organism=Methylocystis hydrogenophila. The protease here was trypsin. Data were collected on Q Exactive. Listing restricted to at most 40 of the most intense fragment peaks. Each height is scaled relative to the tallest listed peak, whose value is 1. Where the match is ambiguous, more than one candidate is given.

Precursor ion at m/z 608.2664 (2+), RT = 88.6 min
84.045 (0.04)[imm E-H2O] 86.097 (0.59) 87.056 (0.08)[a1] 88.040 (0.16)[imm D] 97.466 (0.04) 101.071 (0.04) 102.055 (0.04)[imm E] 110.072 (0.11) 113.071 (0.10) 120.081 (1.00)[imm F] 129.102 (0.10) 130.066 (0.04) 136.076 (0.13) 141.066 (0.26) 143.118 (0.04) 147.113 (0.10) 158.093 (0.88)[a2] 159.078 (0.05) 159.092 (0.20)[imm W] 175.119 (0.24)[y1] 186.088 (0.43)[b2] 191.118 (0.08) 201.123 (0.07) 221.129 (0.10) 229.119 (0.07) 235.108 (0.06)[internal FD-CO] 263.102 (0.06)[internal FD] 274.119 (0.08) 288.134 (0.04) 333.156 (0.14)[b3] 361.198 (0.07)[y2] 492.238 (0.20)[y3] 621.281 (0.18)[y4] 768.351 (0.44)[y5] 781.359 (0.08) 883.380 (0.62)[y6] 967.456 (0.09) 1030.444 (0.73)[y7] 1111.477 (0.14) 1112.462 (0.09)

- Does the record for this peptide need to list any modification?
  No modifications to list.

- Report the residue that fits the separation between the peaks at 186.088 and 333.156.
  The gap is 147.068, which matches phenylalanine (F), residue mass 147.068.

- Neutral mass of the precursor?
  1214.518 Da, where the mass equals 2 times (m/z − 1.00728).

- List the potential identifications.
  NAFDFEMWR [firm]

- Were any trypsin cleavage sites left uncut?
  Missed sites: 0.

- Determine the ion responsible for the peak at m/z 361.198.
  The m/z 361.198 peak is y2, meaning the last 2 residues (WR), charge 1+.